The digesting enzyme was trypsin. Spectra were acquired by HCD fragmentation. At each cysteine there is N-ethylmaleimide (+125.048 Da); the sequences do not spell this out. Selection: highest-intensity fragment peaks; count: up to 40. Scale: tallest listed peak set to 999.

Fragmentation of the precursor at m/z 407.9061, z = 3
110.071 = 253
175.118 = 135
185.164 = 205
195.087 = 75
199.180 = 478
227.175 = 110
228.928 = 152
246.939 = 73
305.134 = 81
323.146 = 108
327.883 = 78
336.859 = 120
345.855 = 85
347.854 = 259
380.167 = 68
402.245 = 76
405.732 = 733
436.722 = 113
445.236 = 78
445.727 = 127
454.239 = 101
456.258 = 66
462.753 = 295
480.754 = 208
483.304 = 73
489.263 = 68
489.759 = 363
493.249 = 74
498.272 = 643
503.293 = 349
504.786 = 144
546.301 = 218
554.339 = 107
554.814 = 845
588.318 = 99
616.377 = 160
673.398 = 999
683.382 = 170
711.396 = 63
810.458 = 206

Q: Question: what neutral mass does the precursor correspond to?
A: Neutral mass = 3 × (m/z − 1.00728) = 1220.696 Da.

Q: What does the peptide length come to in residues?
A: Peptide length = 11 residues.

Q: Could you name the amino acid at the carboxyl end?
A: The residue is arginine (R).

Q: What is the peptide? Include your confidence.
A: ILANHGITLNR
Match probability: 99%

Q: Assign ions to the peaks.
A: y1 +R (175.118); y3 +LN (402.245); y4 +T (503.293); y5 +I (616.377); y6 +G (673.398); y7 +H (810.458); y7^2 (405.732); y8^2 +N (462.753); y9^2 +A (498.272); y10^2 +L (554.814); b2 +IL (227.175); y8-17^2 (454.239); y9-18^2 (489.263); y9-17^2 (489.759); y10-17^2 (546.301); b6-18 (588.318); a2 (199.180); internal-HG (195.087); internal-ANH (323.146); internal-ANHG (380.167); imm H (110.071)

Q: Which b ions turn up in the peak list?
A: b2.

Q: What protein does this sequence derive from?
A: [histone H3]-trimethyl-L-lysine(9) demethylase (FGENESH: predicted gene_4.59, A0A0K3CCW9, Rhodotorula toruloides), residues 587 to 597; the same sequence is also encoded elsewhere (other genes: 2).

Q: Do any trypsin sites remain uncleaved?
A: No.

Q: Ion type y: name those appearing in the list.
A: y1, y3, y4, y5, y6, y7, y8, y9 and y10.